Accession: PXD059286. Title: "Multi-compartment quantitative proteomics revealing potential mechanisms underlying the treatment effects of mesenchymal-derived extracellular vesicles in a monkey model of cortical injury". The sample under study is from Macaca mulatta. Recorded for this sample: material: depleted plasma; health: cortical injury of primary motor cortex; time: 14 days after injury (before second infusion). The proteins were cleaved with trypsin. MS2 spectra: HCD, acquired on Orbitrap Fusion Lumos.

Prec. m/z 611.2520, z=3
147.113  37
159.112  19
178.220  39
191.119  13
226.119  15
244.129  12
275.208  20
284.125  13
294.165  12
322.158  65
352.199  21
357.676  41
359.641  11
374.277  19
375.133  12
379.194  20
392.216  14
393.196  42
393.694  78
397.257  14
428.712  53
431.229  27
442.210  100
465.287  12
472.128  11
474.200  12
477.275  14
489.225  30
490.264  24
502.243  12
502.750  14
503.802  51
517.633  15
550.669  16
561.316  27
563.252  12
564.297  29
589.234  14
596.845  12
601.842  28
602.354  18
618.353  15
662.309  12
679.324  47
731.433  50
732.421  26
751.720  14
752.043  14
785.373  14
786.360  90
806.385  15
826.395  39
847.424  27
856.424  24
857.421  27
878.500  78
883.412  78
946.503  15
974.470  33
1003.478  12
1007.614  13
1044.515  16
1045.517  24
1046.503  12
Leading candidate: C(cam)VDVDEC(cam)APPAEPC(cam)GR
P(correct): 0.90
Close rivals: n/a
Modifications: carbamidomethylation on C1, carbamidomethylation on C7 and carbamidomethylation on C14
Chemical formula: C72H114N22O28S3
Theoretical neutral mass: 1830.7335 Da
Precursor mass error: +0.4 ppm
Intensity explained: 19%
Cleavages seen: 6 of 15
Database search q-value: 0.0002
Residues whose order the peaks leave open: C1-D3, E6-A8, P10-E12, P13-R16
Annotated peaks:
147.113  37 ?
159.112  19 ?
178.220  39 ?
191.119  13 ?
226.119  15 ?
244.129  12 ?
275.208  20 ?
284.125  13 ?
294.165  12 ?
322.158  65 ?
352.199  21 ?
357.676  41 ?
359.641  11 ?
374.277  19 ?
375.133  12 b3
379.194  20 ?
392.216  14 ?
393.196  42 ?
393.694  78 ?
397.257  14 ?
428.712  53 ?
431.229  27 ?
442.210  100 y8(2+)
465.287  12 ?
472.128  11 ?
474.200  12 b4
477.275  14 ?
489.225  30 y4
490.264  24 ?
502.243  12 ?
502.750  14 ?
503.802  51 ?
517.633  15 ?
550.669  16 ?
561.316  27 ?
563.252  12 ?
564.297  29 ?
589.234  14 b5
596.845  12 ?
601.842  28 ?
602.354  18 ?
618.353  15 ?
662.309  12 ?
679.324  47 ?
731.433  50 ?
732.421  26 ?
751.720  14 ?
752.043  14 ?
785.373  14 ?
786.360  90 y7
806.385  15 ?
826.395  39 ?
847.424  27 ?
856.424  24 ?
857.421  27 ?
878.500  78 ?
883.412  78 y8
946.503  15 ?
974.470  33 ?
1003.478  12 ?
1007.614  13 ?
1044.515  16 ?
1045.517  24 ?
1046.503  12 ?
Probably mixed in: HRHPDAAAFFDTASTGK/3 at m/z 610.30, with y1 147.11, y4 392.22, b3 431.23, y6 564.30, y7 679.32, y8 826.40, b8 856.42